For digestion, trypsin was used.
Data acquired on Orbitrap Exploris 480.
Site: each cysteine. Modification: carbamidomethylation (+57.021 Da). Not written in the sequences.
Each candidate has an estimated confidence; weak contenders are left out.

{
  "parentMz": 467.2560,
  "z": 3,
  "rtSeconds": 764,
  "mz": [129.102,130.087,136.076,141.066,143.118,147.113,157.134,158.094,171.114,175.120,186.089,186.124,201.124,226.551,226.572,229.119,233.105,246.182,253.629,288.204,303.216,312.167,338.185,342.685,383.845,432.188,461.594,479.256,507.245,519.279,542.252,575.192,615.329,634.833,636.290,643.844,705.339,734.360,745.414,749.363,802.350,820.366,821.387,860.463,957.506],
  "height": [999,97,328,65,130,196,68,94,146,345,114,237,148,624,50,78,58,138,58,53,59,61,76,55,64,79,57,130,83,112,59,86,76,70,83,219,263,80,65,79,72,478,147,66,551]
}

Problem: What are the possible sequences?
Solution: LGSGKPDAEEIKR
ID confidence: confident
Close rivals: none in contention

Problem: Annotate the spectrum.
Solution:
a2 143.118
y1-NH3 158.094
b2 171.114
y1 175.120
y2 303.216
y8^2 479.256
y11^2 615.329
y12-H2O^2 634.833
y12^2 643.844
y6 745.414
y7 860.463
y8 957.506